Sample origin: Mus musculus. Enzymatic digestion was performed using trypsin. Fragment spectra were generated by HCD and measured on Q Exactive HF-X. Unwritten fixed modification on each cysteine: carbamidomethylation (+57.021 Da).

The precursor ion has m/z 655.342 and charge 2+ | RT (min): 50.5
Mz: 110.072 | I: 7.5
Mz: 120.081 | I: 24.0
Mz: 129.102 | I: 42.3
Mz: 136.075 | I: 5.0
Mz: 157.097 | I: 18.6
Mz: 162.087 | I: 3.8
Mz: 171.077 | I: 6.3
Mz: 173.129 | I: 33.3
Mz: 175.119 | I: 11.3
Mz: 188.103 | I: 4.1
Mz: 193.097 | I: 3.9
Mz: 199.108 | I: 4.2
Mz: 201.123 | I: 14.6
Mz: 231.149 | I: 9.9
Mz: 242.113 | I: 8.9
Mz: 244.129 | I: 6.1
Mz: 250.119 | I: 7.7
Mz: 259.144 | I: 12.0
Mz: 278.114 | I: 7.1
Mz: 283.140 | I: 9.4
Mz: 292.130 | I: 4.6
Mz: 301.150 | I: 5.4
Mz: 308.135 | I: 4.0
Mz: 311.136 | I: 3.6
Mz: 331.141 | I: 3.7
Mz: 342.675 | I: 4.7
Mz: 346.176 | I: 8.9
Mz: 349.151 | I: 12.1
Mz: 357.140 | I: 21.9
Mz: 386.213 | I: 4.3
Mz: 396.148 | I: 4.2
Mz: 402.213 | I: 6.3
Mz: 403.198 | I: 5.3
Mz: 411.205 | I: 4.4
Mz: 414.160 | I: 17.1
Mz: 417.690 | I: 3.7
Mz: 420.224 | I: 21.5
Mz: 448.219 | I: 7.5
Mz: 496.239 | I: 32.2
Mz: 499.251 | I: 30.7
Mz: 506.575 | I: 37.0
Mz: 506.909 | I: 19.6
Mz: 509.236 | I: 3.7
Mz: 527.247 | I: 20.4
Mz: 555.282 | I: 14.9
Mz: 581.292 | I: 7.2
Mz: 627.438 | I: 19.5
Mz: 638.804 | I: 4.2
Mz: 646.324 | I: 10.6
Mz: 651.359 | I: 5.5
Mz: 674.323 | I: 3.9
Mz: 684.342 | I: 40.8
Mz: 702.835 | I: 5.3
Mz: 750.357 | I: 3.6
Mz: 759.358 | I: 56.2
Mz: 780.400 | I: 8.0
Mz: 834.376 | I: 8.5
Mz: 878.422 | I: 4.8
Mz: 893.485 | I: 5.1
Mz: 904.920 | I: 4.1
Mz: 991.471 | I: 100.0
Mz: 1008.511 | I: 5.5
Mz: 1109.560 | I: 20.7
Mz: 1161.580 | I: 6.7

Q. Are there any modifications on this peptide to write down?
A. No modification to report.

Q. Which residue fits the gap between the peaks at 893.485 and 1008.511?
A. Gap of 115.026 observed, consistent with residue mass 115.027 for aspartate (D).

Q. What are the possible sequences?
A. TVTDLENAYKR
ID confidence: 99%

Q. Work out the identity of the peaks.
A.
  173.129 a2
  1109.560 y9
  555.282 y9^2+
  201.123 b2
  349.151 int. NAY
  175.119 y1
  780.400 y6
  1008.511 y8
  651.359 y5
  893.485 y7
  136.075 immonium Y

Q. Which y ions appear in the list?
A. y1, y5, y6, y7, y8 and y9.

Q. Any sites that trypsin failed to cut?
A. 1 (after K10).

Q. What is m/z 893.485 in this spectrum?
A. The m/z 893.485 peak is y7, meaning the last 7 residues (LENAYKR), charge 1+.

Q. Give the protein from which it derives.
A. Beta-hexosaminidase subunit beta (Hexb, P20060), residues 497 to 507.